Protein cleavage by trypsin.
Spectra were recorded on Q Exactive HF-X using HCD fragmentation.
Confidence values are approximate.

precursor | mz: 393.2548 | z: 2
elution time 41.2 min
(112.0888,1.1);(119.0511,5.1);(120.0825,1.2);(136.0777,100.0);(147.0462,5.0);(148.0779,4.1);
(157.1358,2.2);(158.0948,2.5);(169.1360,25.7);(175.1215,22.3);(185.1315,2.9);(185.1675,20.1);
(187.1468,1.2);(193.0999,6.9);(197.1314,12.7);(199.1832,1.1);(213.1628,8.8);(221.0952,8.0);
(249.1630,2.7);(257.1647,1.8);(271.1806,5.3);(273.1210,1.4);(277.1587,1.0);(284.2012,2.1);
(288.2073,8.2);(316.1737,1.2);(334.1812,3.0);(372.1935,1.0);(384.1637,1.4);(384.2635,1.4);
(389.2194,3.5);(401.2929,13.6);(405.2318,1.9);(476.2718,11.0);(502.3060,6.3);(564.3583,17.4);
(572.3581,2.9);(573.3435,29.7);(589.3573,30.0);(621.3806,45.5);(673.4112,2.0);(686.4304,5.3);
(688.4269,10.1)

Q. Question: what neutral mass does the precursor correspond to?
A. Result 784.495 Da; calc: (m/z − 1.00728) × 2.

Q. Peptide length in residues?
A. 7 residues in total.

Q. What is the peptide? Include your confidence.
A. VLALVDR
Chance of being right: 0.99

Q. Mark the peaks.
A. 112.0888 R-NH3 immonium | 158.0948 y1-NH3 | 175.1215 y1 | 185.1675 a2 | 213.1628 b2 | 273.1210 y2-NH3 | 284.2012 b3 | 372.1935 y3-NH3 | 389.2194 y3 | 502.3060 y4 | 573.3435 y5 | 686.4304 y6

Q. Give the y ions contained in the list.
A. y1, y3, y4, y5 and y6.

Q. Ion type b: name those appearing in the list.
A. b2 and b3.

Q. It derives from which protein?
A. ABC transporter ATP-binding protein (BTBSAS_10224, A0A1D2KCC4, Brochothrix thermosphacta), residues 204 to 210.